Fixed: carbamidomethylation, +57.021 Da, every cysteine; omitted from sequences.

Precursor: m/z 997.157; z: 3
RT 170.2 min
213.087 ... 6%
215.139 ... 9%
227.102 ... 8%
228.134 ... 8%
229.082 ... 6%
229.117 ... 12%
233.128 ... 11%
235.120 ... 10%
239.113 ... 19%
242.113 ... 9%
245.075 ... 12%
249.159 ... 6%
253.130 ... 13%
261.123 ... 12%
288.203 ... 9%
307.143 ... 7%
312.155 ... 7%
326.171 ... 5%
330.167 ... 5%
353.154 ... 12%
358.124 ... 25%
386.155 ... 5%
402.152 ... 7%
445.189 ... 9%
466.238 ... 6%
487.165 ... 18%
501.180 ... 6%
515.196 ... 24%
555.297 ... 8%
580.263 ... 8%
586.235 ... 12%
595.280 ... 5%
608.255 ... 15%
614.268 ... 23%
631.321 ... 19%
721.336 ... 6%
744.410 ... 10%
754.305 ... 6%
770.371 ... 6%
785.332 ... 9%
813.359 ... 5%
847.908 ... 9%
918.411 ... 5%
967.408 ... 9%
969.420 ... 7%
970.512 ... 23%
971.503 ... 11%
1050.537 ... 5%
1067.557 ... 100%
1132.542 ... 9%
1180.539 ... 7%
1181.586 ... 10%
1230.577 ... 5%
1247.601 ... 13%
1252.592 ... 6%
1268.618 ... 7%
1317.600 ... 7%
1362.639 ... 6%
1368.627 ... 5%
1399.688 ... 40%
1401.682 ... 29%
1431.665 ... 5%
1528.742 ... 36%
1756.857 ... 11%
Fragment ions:
y5	631.32
y6	744.41
y8	970.51
y9	1067.56
y10	1181.59
y11	1268.62
y13	1528.74
b2	213.09
b8	918.41
b10	1132.54
b11	1247.60
y9-NH3	1050.54
b11-NH3	1230.58
internal TLD-H2O	312.16
internal PEV	326.17
internal TLD	330.17
Proposed peptide: DPATEKFETLDITPYSNPPELPEVMR - 0.90
Modified residues: none
Formula: C133H205N31O45S
Share of listed intensity explained: 34%
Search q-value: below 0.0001
Neutral mass: 2988.449 Da

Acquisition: Sample: Schistosoma mansoni. Conditions of this sample: material: male posterior third (back end); time: adult, 45 days after mouse infection; sex: male. Peptides were produced with trypsin as the protease.